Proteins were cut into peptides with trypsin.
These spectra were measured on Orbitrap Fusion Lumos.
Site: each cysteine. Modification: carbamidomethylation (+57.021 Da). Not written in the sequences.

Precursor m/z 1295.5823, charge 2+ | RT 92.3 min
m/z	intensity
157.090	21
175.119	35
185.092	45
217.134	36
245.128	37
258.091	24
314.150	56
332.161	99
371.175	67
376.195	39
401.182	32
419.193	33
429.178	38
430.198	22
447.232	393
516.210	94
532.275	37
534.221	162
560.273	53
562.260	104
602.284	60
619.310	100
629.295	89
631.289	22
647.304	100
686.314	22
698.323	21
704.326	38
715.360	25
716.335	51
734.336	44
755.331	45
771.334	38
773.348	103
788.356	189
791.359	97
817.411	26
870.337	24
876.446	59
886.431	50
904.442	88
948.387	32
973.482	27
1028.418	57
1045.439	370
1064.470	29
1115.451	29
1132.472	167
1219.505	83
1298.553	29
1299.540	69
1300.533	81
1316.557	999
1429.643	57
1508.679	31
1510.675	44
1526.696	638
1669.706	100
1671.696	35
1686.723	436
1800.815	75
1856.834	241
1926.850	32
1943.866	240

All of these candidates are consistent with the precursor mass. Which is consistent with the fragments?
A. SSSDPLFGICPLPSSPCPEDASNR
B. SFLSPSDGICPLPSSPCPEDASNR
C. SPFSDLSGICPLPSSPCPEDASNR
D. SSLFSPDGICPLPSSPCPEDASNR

Option: C; peptide: SPFSDLSGICPLPSSPCPEDASNR.

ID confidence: almost certain
Marked peaks: y1 (175.119); y3 (376.195); y4 (447.232); y5 (562.260); y7 (788.356); y8 (948.387); y9 (1045.439); y10 (1132.472); y11 (1219.505); y12 (1316.557); y13 (1429.643); y14 (1526.696); y15 (1686.723); y17 (1856.834); y18 (1943.866); b2 (185.092); b3 (332.161); b4 (419.193); b5 (534.221); b6 (647.304); b7 (734.336); b8 (791.359); b9 (904.442); b10 (1064.470); y7-NH3 (771.334); y9-NH3 (1028.418); y10-NH3 (1115.451); y12-H2O (1298.553); y12-NH3 (1299.540); y14-H2O (1508.679); y14-NH3^2 (755.331); y15-NH3 (1669.706); y18-NH3 (1926.850); b3-H2O (314.150); b4-H2O (401.182); b5-H2O (516.210); b6-H2O (629.295); b8-H2O (773.348); b9-H2O (886.431); a6 (619.310); a9 (876.446); int PF-CO (217.134); int PF (245.128); int CP (258.091); int ICP (371.175); int PFSDL (560.273); y12-NH3+i (1300.533)